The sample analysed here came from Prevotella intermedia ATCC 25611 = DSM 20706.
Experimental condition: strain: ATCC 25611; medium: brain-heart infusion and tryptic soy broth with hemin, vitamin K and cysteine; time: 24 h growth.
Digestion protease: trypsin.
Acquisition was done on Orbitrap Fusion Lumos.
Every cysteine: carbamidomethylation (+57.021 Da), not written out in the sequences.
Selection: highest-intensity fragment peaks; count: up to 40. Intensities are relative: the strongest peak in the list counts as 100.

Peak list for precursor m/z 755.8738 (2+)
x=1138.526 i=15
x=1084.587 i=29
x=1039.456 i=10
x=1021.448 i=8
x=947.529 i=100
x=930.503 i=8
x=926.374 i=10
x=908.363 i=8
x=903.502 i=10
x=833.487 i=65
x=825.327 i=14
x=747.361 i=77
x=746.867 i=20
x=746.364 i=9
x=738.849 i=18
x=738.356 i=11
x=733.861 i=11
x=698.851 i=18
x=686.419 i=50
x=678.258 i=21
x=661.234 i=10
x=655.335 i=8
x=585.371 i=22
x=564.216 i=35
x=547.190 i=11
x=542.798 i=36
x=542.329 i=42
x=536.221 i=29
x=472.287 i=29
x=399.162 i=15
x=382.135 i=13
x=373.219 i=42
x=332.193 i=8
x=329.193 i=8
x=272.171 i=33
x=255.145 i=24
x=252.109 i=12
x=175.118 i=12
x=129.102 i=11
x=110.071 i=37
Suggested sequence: NSN[-17.0265]GAHNFTIVTPR
P(correct): 70%
Precursor neutral mass: 1509.733 Da
Peak assignments:
x=1138.526 i=15 ion=b11
x=1084.587 i=29 ion=y9
x=1039.456 i=10 ion=b10
x=1021.448 i=8 ion=b10-H2O
x=947.529 i=100 ion=y8
x=930.503 i=8 ion=y8-NH3
x=926.374 i=10 ion=b9
x=908.363 i=8 ion=b9-H2O
x=903.502 i=10 ion=?
x=833.487 i=65 ion=y7
x=825.327 i=14 ion=b8
x=747.361 i=77 ion=precursor-NH3(2+)
x=746.867 i=20 ion=precursor-H2O(2+)
x=746.364 i=9 ion=?
x=738.849 i=18 ion=?
x=738.356 i=11 ion=?
x=733.861 i=11 ion=?
x=698.851 i=18 ion=y13(2+)
x=686.419 i=50 ion=y6
x=678.258 i=21 ion=b7
x=661.234 i=10 ion=b7-NH3
x=655.335 i=8 ion=y12(2+)
x=585.371 i=22 ion=y5
x=564.216 i=35 ion=b6
x=547.190 i=11 ion=b6-NH3
x=542.798 i=36 ion=y9(2+)
x=542.329 i=42 ion=?
x=536.221 i=29 ion=a6
x=472.287 i=29 ion=y4
x=399.162 i=15 ion=?
x=382.135 i=13 ion=?
x=373.219 i=42 ion=y3
x=332.193 i=8 ion=?
x=329.193 i=8 ion=?
x=272.171 i=33 ion=y2
x=255.145 i=24 ion=y2-NH3
x=252.109 i=12 ion=internal HN
x=175.118 i=12 ion=y1
x=129.102 i=11 ion=?
x=110.071 i=37 ion=H immonium